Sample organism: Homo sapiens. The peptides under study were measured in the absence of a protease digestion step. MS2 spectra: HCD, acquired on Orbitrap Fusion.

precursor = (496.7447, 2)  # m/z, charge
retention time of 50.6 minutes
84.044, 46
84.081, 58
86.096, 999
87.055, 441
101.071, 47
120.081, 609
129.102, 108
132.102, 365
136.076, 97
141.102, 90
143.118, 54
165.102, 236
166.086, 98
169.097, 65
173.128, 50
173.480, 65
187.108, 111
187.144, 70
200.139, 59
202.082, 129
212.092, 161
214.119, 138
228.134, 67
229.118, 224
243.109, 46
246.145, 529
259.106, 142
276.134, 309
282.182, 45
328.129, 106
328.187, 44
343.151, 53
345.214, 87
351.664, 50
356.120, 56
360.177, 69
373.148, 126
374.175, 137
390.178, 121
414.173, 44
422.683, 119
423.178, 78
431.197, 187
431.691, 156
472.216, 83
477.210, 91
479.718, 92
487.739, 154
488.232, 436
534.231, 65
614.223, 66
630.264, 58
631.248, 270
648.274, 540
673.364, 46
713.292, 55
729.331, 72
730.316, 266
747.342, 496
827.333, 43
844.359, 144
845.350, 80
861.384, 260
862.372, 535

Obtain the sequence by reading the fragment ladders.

Precursor: m/z 496.7447; charge: 2+; neutral mass: 991.475 Da.

y ions read from the C-terminal end; the starting point is water plus a proton (19.018):
y1 132.102: +113.084 = L/I
y2 246.145: +114.043 = N
y3 345.214: +99.069 = V
Last y -> MH+ (whole peptide): 647.27 = a gap that this step does not resolve

b series from the N-terminal end, starting value H+ (1.007):
b2 276.134: +275.127 = a mass that would fit F + Q, or K + M(+15.99)
b3 390.178: +114.044 = N
b4 477.210: +87.032 = S
b5 534.231: +57.021 = G
b6 648.274: +114.043 = N
b7 747.342: +99.068 = V
b8 861.384: +114.042 = N
Whole peptide (MH+, less water) minus the last b ion: 113.09 = L/I

So far the sequence reads [gap 275.127]NSGNVNL, with masses in place of the unread parts. Read L as L or I.

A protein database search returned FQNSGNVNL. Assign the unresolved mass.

275.127: FQ, 275.127 by calculation
The peptide's calculated mass is 991.472 Da.

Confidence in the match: confident, 98%
Peak identities: y1 132.102; y2 246.145; y3 345.214; b2 276.134; b3 390.178; b4 477.210; b5 534.231; b6 648.274; b7 747.342; b8 861.384; y2-H2O 228.134; y2-NH3 229.118; y3-NH3 328.187; b2-NH3 259.106; b3-NH3 373.148; b6-H2O 630.264; b6-NH3 631.248; b7-H2O 729.331; b7-NH3 730.316; b8-NH3 844.359; prec-H2O^2+ 487.739; prec-NH3^2+ 488.232; internal NS 202.082; internal NV 214.119; internal QN 243.109; imm. Q-NH3 84.044; imm. L/I 86.096; imm. N 87.055; imm. Q 101.071; imm. F 120.081